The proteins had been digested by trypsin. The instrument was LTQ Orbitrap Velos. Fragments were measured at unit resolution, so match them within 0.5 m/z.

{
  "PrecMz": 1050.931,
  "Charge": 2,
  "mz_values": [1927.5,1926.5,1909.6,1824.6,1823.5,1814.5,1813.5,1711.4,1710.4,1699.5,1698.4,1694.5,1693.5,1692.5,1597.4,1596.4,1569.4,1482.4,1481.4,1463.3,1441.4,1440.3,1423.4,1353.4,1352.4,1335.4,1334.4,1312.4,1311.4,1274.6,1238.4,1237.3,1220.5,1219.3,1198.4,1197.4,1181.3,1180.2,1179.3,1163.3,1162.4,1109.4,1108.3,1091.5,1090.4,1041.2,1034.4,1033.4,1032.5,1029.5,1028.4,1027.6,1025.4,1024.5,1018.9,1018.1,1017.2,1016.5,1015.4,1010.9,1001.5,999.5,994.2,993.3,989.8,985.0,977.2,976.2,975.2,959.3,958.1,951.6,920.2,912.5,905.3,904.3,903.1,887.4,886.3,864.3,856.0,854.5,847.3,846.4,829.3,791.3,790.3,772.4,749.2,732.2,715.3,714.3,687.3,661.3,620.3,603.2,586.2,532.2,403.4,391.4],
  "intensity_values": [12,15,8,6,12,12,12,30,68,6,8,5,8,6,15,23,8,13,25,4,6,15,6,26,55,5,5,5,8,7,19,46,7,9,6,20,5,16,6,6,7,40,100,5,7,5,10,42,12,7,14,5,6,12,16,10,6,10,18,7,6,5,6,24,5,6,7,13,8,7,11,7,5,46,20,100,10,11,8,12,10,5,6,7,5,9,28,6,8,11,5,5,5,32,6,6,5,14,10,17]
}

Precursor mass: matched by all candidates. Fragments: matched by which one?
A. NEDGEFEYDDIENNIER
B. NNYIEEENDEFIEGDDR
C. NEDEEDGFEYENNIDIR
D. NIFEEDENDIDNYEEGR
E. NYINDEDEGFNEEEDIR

Answer E: NYINDEDEGFNEEEDIR.

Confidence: 99%
What each peak is:
  532.2 y(4)
  661.3 y(5)
  790.3 y(6)
  904.3 y(7)
  1108.3 y(9)
  1237.3 y(10)
  1352.4 y(11)
  1481.4 y(12)
  1596.4 y(13)
  1710.4 y(14)
  856.0 y(14)++
  1823.5 y(15)
  912.5 y(15)++
  620.3 b(5)
  749.2 b(6)
  864.3 b(7)
  993.3 b(8)
  1197.4 b(10)
  1311.4 b(11)
  1440.3 b(12)
  1569.4 b(13)
  1698.4 b(14)
  1813.5 b(15)
  1926.5 b(16)
  886.3 y(7)-H2O
  1090.4 y(9)-H2O
  1219.3 y(10)-H2O
  1334.4 y(11)-H2O
  1463.3 y(12)-H2O
  1692.5 y(14)-H2O
  1693.5 y(14)-NH3
  603.2 b(5)-NH3
  975.2 b(8)-H2O
  976.2 b(8)-NH3
  1179.3 b(10)-H2O
  1180.2 b(10)-NH3
  1423.4 b(12)-NH3
  1909.6 b(16)-NH3
  732.2 b(6)-NH3 or y(12)-H2O++
  791.3 y(6) M+1
  905.3 y(7) M+1
  977.2 b(8)-NH3 M+1
  994.2 b(8) M+1
  1091.5 y(9)-H2O M+1
  1109.4 y(9) M+1
  1181.3 b(10)-NH3 M+1
  1198.4 b(10) M+1
  1220.5 y(10)-H2O M+1
  1238.4 y(10) M+1
  1312.4 b(11) M+1
  1353.4 y(11) M+1
  1441.4 b(12) M+1
  1482.4 y(12) M+1
  1597.4 y(13) M+1
  1694.5 y(14)-NH3 M+1
  1699.5 b(14) M+1
  1711.4 y(14) M+1
  1814.5 b(15) M+1
  1824.6 y(15) M+1
  1927.5 b(16) M+1